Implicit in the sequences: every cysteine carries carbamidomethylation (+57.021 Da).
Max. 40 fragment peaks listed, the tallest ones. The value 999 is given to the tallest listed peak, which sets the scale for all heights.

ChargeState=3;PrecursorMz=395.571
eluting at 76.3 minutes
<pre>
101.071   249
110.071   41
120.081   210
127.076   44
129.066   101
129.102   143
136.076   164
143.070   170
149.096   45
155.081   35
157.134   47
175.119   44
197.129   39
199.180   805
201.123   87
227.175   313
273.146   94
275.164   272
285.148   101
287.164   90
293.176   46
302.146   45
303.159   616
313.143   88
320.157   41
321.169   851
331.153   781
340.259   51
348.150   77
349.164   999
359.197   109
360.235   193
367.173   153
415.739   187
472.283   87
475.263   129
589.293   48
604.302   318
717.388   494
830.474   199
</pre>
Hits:
  GAILILEDGRK (very high)
Chemical formula: C52H93N15O16
Calculated mass: 1183.6925 Da
Share of listed intensity explained: 26%
Cleavages seen: 7 of 10
Peaks accounted for: y6 717.388 | y5 604.302 | a2 101.071 | y7 830.474 | y3 360.235 | y7 2+ 415.739 | y1-H2O 129.102 | y4 475.263 | y6 2+ 359.197 | b2 129.066 | y8 2+ 472.283 | ILI internal 340.259

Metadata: Protein digestion was performed with trypsin. Mass spectrometer Q Exactive HF, fragmentation HCD.